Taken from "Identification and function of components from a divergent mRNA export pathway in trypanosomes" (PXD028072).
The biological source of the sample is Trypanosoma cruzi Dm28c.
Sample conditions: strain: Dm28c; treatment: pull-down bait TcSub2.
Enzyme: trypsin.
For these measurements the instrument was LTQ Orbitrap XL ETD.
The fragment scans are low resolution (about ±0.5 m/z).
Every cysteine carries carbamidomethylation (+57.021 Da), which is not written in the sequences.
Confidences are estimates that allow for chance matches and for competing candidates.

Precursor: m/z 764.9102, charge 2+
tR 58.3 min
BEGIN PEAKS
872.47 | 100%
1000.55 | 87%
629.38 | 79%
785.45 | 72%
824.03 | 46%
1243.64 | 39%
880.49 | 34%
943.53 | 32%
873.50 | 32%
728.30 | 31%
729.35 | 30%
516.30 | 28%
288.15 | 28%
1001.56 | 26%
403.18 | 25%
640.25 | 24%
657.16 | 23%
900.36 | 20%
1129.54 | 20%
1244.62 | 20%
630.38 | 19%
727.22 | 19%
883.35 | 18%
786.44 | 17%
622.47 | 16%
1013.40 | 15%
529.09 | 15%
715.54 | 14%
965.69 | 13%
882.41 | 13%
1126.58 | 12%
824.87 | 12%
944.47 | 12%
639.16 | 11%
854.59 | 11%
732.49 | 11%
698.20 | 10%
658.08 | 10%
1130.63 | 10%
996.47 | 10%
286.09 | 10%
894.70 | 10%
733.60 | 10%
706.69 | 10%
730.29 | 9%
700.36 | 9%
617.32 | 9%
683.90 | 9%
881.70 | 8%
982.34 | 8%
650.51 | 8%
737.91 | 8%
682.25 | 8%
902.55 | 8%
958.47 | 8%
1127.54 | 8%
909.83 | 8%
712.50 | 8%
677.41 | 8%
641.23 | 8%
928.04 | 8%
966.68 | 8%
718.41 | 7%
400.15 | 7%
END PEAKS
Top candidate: VWNEGASGVIIDLR [near certain]
Modified residues: none | Calculated monoisotopic mass: 1527.8045 Da | Precursor mass error: +0.9 ppm | Matched intensity: 74% | Cleavages seen: 12 of 13 | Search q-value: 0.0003 | Observed mass: 1527.806 Da | Order taken from the database: L13-R14
Identified fragments:
BEGIN PEAKS
872.47 | 100% y8
1000.55 | 87% y10
629.38 | 79% y5
785.45 | 72% y7
824.03 | 46% ?
1243.64 | 39% y12
880.49 | 34% ?
943.53 | 32% y9
873.50 | 32% y8 M+1
728.30 | 31% y6
729.35 | 30% ?
516.30 | 28% y4
288.15 | 28% y2
1001.56 | 26% y10 M+1
403.18 | 25% y3
640.25 | 24% b6-NH3
657.16 | 23% b6
900.36 | 20% b9
1129.54 | 20% y11
1244.62 | 20% y12 M+1
630.38 | 19% y5 M+1
727.22 | 19% b7-NH3
883.35 | 18% b9-NH3
786.44 | 17% y7 M+1
622.47 | 16% y12²⁺
1013.40 | 15% b10
529.09 | 15% b4
715.54 | 14% y13²⁺
965.69 | 13% ?
882.41 | 13% b9-H2O
1126.58 | 12% b11
824.87 | 12% ?
944.47 | 12% y9 M+1
639.16 | 11% b6-H2O
854.59 | 11% ?
732.49 | 11% ?
698.20 | 10% ?
658.08 | 10% b6 M+1
1130.63 | 10% y11 M+1
996.47 | 10% b10-NH3
286.09 | 10% b2
894.70 | 10% ?
733.60 | 10% ?
706.69 | 10% ?
730.29 | 9% ?
700.36 | 9% ?
617.32 | 9% ?
683.90 | 9% ?
881.70 | 8% ?
982.34 | 8% ?
650.51 | 8% ?
737.91 | 8% ?
682.25 | 8% ?
902.55 | 8% ?
958.47 | 8% ?
1127.54 | 8% b11 M+1
909.83 | 8% ?
712.50 | 8% ?
677.41 | 8% ?
641.23 | 8% b6-NH3 M+1
928.04 | 8% ?
966.68 | 8% ?
718.41 | 7% ?
400.15 | 7% b3
END PEAKS